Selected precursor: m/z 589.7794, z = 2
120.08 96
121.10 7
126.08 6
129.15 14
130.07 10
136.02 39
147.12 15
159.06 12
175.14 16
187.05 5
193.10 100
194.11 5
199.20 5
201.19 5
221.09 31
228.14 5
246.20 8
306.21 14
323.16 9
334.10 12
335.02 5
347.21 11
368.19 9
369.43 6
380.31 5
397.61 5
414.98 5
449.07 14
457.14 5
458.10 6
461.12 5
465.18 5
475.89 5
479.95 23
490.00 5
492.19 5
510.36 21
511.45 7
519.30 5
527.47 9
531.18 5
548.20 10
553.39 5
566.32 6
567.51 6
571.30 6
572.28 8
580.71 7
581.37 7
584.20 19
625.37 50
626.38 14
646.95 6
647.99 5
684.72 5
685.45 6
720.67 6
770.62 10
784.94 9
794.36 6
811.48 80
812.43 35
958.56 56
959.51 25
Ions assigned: 147.12 y1 +K, 246.20 y2 +V, 347.21 y3 +T, 510.36 y4 +Y, 625.37 y5 +D, 811.48 y6 +W, 958.56 y7 +F, 479.95 y7++, 221.09 b2 +GY, 368.19 b3 +F, 129.15 y1-H2O, 228.14 y2-H2O, 794.36 y6-NH3, 193.10 a2, 120.08 F immonium, 136.02 Y immonium, 159.06 W immonium, 511.45 y4 iso1, 626.38 y5 iso1, 812.43 y6 iso1, 959.51 y7 iso1
Potential peptides: {"GYFWDYTVK": "firm, 99%"}
Modifications: none; Calculated mass: 1177.5444 Da; Intensity explained: 68%; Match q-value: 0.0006; Protein match: PsbP C-terminal domain-containing protein (Ccel_1884, B8I389); Protein's organism: Ruminiclostridium cellulolyticum; Observed mass: 1177.544 Da; Order not shown by the fragments: G1-Y2

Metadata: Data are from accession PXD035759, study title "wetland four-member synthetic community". Recorded for this sample: organism: Ruminiclostridium cellulolyticum + Desulfovibrio vulgaris + Methanospirillum hungatei + Methanosaeta concilii; strain: H10 + Hildenborough + JF-1 + GP6; material: cells (quad-culture cell pellet); medium: modified VM medium with 10 g/L cellulose. The peptides come from proteins digested with trypsin. The measurements used LTQ Orbitrap Elite as the mass spectrometer and HCD for fragmentation. The fragment scans are low resolution (about ±0.5 m/z).